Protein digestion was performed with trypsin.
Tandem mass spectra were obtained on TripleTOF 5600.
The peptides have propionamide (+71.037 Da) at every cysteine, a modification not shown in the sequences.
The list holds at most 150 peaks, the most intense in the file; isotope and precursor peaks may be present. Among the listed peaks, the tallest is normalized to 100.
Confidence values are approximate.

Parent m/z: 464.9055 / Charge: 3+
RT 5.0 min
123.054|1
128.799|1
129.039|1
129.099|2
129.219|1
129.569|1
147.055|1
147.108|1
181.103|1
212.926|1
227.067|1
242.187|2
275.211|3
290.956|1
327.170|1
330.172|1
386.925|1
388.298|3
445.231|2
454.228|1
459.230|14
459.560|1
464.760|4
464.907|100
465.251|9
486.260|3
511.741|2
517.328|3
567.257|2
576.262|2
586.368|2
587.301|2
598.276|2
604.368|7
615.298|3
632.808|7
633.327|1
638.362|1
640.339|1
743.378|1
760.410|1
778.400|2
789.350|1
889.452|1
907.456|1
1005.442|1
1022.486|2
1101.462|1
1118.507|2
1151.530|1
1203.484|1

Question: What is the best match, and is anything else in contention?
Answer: {"KLEDECSELKK": 0.99}

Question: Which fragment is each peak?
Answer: {"242.19": "b2", "275.21": "y2", "388.30": "y3", "445.23": "y7-H2O++", "454.23": "y7++", "459.23": "precursor-NH3+++", "459.56": "precursor-NH3+++ isotope", "464.91": "precursor+++", "486.26": "b4", "511.74": "y8++", "517.33": "y4", "567.26": "y9-H2O++", "576.26": "y9++", "586.37": "y5-H2O", "587.30": "a5", "598.28": "b5-NH3", "604.37": "y5", "615.30": "b5", "632.81": "y10++", "760.41": "y6-H2O", "778.40": "y6", "789.35": "b6", "889.45": "y7-H2O", "907.46": "y7", "1005.44": "y8-NH3", "1022.49": "y8", "1101.46": "b9-NH3", "1118.51": "b9", "1151.53": "y9"}